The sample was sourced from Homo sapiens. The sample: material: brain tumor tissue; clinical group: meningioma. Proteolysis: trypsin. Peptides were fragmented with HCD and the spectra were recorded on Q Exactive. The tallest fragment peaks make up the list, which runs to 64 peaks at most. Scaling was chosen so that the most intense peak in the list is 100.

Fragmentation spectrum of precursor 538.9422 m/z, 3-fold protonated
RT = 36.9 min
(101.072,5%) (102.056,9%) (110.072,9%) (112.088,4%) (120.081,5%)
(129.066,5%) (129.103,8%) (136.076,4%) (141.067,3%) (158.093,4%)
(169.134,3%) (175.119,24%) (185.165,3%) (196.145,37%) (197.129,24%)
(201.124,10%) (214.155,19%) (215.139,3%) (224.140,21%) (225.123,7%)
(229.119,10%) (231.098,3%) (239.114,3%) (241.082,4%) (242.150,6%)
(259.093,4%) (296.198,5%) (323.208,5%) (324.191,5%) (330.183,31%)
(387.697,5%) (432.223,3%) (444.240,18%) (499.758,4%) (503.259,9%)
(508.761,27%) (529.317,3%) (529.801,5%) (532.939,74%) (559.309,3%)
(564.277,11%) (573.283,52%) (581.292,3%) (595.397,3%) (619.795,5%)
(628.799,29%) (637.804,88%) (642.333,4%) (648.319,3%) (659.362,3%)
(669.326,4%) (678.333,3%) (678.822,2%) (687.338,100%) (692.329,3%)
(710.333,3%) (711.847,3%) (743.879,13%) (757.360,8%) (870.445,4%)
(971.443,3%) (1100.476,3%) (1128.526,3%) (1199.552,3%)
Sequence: QLVEEELDRAQER
How sure: confident, 99%
Lower-ranked matches: none
Mods: none | Cleavages seen: 11 of 12 | Residues whose order the peaks leave open: Q11-E12
Annotated peaks:
687.338: y11^2+
637.804: y10^2+
532.939: prec-H2O^3+
573.283: y9^2+
330.183: y5^2+
628.799: y10-H2O^2+
508.761: y8^2+
175.119: y1
224.140: b2-H2O
214.155: a2
444.240: y7^2+
743.879: y12^2+
564.277: y9-H2O^2+
229.119: VE internal
201.124: VE-CO internal
102.056: imm(E)
503.259: y4
757.360: y6-NH3
225.123: b2-NH3
242.150: b2
101.072: a1
324.191: b3-NH3
387.697: y6^2+
323.208: b3-H2O
642.333: y5-NH3
241.082: EE-H2O internal
112.088: imm(R-NH3)
499.758: y8-H2O^2+
870.445: y7-NH3
158.093: y1-NH3
259.093: EE internal
710.333: b6-H2O
1128.526: y9-NH3
231.098: EE-CO internal
581.292: b5-H2O
432.223: y3
659.362: y5
711.847: b12-H2O^2+
678.333: y11-H2O^2+
678.822: y11-NH3^2+